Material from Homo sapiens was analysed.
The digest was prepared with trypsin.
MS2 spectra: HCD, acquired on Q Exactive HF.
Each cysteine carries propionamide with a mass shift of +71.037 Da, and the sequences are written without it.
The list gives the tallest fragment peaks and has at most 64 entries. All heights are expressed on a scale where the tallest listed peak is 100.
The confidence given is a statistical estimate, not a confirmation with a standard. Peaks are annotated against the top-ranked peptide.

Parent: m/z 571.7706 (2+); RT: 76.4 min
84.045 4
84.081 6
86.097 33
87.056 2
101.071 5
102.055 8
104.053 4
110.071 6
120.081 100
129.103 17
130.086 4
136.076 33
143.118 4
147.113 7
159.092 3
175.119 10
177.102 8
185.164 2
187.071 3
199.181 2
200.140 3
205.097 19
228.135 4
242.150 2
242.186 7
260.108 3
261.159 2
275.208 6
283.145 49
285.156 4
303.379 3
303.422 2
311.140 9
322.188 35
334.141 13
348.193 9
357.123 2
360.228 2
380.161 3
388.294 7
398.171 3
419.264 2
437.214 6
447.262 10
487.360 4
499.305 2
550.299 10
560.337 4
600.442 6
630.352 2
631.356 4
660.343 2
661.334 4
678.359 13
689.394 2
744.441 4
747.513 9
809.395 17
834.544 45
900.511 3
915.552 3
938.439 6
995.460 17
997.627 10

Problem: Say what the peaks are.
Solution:
175.119: y(1) +R
322.188: y(2) +F
437.214: y(3) +D
550.299: y(4) +L
678.359: y(5) +Q
809.395: y(6) +M
938.439: y(7) +E
995.460: y(8) +G
205.097: b(2) +FG
334.141: b(3) +E
660.343: y(5)-H2O
661.334: y(5)-NH3
177.102: a(2)
187.071: int. GE
242.150: int. QL
260.108: int. MQ
84.045: Imm-E-H2O
86.097: Imm-L/I
101.071: Imm-Q
102.055: Imm-E
104.053: Imm-M
120.081: Imm-F

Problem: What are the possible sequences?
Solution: FGEMQLDFR
Confidence: firm, 99%

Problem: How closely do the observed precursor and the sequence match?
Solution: The m/z calculates to 571.7686, so the error is +3.5 ppm.

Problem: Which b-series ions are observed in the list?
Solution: b2 and b3.

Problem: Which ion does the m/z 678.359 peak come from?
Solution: The signal at m/z 678.359 corresponds to y(5), namely the last 5 residues (QLDFR), charge 1+.